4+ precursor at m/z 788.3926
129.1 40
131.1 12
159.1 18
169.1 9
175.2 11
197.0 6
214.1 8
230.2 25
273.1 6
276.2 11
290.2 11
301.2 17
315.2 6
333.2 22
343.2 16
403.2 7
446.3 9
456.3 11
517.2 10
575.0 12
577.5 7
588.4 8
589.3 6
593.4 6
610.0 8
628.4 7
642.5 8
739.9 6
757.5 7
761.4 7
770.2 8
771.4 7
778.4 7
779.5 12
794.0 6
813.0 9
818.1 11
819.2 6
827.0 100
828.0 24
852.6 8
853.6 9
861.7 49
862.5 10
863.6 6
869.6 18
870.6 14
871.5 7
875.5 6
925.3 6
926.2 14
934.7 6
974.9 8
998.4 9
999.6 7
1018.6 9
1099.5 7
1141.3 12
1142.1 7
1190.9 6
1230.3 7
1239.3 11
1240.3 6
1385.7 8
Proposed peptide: SAAAFKPVGSTSVKS[Phospho]PSWQRPNQAAPSTGR (prob. 0.40); or SAAAFKPVGSTS[Phospho]VKSPSWQRPNQAAPSTGR (prob. 0.35); or SAAAFKPVGS[Phospho]TSVKSPSWQRPNQAAPSTGR (prob. 0.15); or SAAAFKPVGST[Phospho]SVKSPSWQRPNQAAPSTGR (prob. 0.05)
Positional isomers that this scan does not fully resolve.
Protein match: PDZ and LIM domain protein 5 (Pdlim5, Q8CI51); Position in protein: 345-374; Taxon: Mus musculus
Peaks accounted for (first sequence):
129.1 40 ?
131.1 12 a(2)
159.1 18 ?
169.1 9 ?
175.2 11 y(1)
197.0 6 ?
214.1 8 y(2)-H2O
230.2 25 b(3)
273.1 6 a(4)
276.2 11 ?
290.2 11 ?
301.2 17 b(4)
315.2 6 y(3)-H2O
333.2 22 y(3)
343.2 16 ?
403.2 7 y(4)-NH3
446.3 9 ?
456.3 11 ?
517.2 10 y(5)
575.0 12 ?
577.5 7 ?
588.4 8 y(6)
589.3 6 ?
593.4 6 ?
610.0 8 ?
628.4 7 ?
642.5 8 ?
739.9 6 ?
757.5 7 ?
761.4 7 ?
770.2 8 ?
771.4 7 ?
778.4 7 y(14) 2+
779.5 12 ?
794.0 6 ?
813.0 9 ?
818.1 11 y(15)-H2O 2+
819.2 6 ?
827.0 100 y(15) 2+
828.0 24 ?
852.6 8 ?
853.6 9 ?
861.7 49 y(16)-H3PO4 2+
862.5 10 ?
863.6 6 ?
869.6 18 ?
870.6 14 ?
871.5 7 ?
875.5 6 ?
925.3 6 ?
926.2 14 ?
934.7 6 ?
974.9 8 ?
998.4 9 y(10)
999.6 7 ?
1018.6 9 y(19)-H3PO4 2+
1099.5 7 ?
1141.3 12 y(22)-H3PO4 2+
1142.1 7 ?
1190.9 6 y(23)-H3PO4 2+
1230.3 7 ?
1239.3 11 ?
1240.3 6 ?
1385.7 8 ?

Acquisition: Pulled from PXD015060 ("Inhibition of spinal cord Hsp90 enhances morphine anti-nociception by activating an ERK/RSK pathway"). The sample analysed here came from Mus musculus. Sample details: material: spinal cord lysate; extract: SDS-PAGE gel slice, in-gel trypsin digest. Acquired on Orbitrap Fusion Lumos. Fragment masses are of low resolution, good to about 0.5 m/z.